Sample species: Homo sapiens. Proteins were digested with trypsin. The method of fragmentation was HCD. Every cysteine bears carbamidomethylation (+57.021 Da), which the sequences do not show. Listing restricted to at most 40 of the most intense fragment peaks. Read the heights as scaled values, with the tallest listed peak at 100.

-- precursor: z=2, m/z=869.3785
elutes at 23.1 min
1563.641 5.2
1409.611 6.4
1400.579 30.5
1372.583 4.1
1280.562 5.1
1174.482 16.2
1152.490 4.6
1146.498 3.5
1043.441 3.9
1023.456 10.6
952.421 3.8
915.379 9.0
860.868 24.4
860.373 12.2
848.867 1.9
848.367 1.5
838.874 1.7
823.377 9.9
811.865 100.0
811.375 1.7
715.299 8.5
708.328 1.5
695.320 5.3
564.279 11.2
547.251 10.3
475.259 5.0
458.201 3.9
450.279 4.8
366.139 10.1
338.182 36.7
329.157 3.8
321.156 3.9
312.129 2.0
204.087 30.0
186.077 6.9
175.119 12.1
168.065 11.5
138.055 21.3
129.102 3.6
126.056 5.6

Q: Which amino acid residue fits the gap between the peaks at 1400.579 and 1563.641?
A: The gap comes to 163.062. The residue that fits is tyrosine (Y), residue mass 163.063.

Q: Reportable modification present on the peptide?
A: Modifications to report: none.

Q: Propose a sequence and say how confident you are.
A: DGREQEAEQMPEYR
Certainty: 0.99
Other candidates: n/a

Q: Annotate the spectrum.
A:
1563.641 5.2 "b13"
1409.611 6.4 "y11"
1400.579 30.5 "b12"
1372.583 4.1 "a12"
1280.562 5.1 "y10"
1174.482 16.2 "b10"
1152.490 4.6 "unassigned"
1146.498 3.5 "unassigned"
1043.441 3.9 "b9"
1023.456 10.6 "y8"
952.421 3.8 "y7"
915.379 9.0 "b8"
860.868 24.4 "prec-NH3^2+"
860.373 12.2 "prec-H2O^2+"
848.867 1.9 "unassigned"
848.367 1.5 "unassigned"
838.874 1.7 "unassigned"
823.377 9.9 "y6"
811.865 100.0 "y13^2+"
811.375 1.7 "unassigned"
715.299 8.5 "b6"
708.328 1.5 "unassigned"
695.320 5.3 "y5"
564.279 11.2 "y4"
547.251 10.3 "y4-NH3"
475.259 5.0 "unassigned"
458.201 3.9 "b4"
450.279 4.8 "unassigned"
366.139 10.1 "unassigned"
338.182 36.7 "y2"
329.157 3.8 "b3"
321.156 3.9 "y2-NH3"
312.129 2.0 "b3-NH3"
204.087 30.0 "unassigned"
186.077 6.9 "unassigned"
175.119 12.1 "y1"
168.065 11.5 "unassigned"
138.055 21.3 "unassigned"
129.102 3.6 "unassigned"
126.056 5.6 "unassigned"

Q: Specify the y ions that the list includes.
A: y1, y2, y4, y5, y6, y7, y8, y10, y11 and y13.

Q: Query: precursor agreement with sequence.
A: That is an error of 0.0 ppm, since the calculated m/z is 869.3785.

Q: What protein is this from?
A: Butyrophilin subfamily 1 member A1 (BTN1A1, Q13410), residues 79 to 92.